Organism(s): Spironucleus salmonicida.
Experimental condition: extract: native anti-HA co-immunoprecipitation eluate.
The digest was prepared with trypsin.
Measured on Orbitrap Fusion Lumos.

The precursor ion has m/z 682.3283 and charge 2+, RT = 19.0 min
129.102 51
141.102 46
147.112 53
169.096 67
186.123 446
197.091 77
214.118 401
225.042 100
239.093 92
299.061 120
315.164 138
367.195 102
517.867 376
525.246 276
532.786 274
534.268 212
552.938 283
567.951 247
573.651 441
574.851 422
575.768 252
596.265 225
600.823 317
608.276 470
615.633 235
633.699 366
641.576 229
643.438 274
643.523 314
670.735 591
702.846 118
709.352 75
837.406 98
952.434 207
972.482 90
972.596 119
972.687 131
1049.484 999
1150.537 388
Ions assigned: 1049.48 is y9+ | 186.12 is a2+ | 214.12 is b2+ | 1150.54 is y10+ | 525.25 is y9++ | 575.77 is y10++ | 596.27 is y5+ | 952.43 is y8+ | 315.16 is b3+ | 367.20 is y3+ | 837.41 is y7+ | 197.09 is b2-NH3+ | 709.35 is y6+ | 147.11 is y1+ | 129.10 is y1-H2O+
Potential peptides:
1. NVTPDQINDGYK (very strong, 99%)
Modifications: none; Formula: C58H90N16O22; Mass error: +0.4 ppm; Share of listed intensity explained: 39%; Bonds covered: 8 of 11; Precursor neutral mass: 1362.642 Da; Residues whose order the peaks leave open: N1-V2, N8-D9, G10-Y11